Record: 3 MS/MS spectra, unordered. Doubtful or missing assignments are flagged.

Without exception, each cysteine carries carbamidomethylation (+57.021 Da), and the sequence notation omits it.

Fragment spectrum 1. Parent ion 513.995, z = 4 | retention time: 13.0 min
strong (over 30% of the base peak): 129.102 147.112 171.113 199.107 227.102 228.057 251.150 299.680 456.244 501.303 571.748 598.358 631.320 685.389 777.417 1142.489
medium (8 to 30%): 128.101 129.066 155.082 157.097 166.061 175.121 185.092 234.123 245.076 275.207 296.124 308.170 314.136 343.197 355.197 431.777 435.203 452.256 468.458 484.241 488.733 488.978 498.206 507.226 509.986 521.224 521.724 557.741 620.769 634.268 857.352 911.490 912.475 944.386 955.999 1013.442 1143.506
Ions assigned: 129.10 is y1-H2O | 147.11 is y1 | 157.10 is int. PS-CO | 171.11 is a2 | 185.09 is int. PS | 199.11 is b2 | 227.10 is int. EP | 245.08 is int. ED | 275.21 is y2 | 296.12 is int. PES-H2O | 299.68 is y5++ | 314.14 is int. PES | 343.20 is y6++ | 355.20 is int. PKE | 456.24 is y8++ | 484.24 is int. PKEE | 488.73 is y17++++ | 501.30 is y4 | 507.23 is b9++ | 571.75 is b10++ | 598.36 is y5 | 685.39 is y6 | 911.49 is y8 | 1013.44 is b9 | 1142.49 is b10
Shortlist:
  TPSPKEEDEEPESPPEKK: 90%
Theoretical neutral mass: 2051.9535 Da
Cleavages seen: 9 of 17
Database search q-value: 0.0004

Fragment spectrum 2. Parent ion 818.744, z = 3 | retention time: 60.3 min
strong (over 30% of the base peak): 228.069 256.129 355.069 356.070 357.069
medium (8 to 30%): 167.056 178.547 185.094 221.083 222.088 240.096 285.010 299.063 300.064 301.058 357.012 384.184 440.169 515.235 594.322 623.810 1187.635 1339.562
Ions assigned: 185.09 is b2 | 256.13 is b3 | 384.18 is b5 | 594.32 is y11++ | 1187.64 is y11
Shortlist:
  (+42.01)-AAAAGAAAAAAAEGEAPAEM(+15.99)GALLLEK: 60%

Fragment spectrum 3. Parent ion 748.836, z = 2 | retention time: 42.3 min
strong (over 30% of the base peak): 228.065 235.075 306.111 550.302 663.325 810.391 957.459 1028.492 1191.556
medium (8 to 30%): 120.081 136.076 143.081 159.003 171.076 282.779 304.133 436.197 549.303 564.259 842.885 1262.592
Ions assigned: 120.08 is immonium F | 136.08 is immonium Y | 171.08 is b2-CH4SO | 235.08 is b2 | 306.11 is b3 | 436.20 is y3 | 564.26 is y4 | 663.33 is y5 | 810.39 is y6 | 957.46 is y7 | 1028.49 is y8 | 1191.56 is y9 | 1262.59 is y10
Shortlist:
  M(+15.99)SAYAFFVQTCR: 99%
Theoretical neutral mass: 1495.6588 Da
Cleavages seen: 8 of 11
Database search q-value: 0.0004

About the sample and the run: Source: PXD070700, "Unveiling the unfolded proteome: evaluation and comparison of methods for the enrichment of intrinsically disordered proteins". Source species: Homo sapiens. The protease used was trypsin. Which instrument and fragmentation? Orbitrap Exploris 240 and HCD.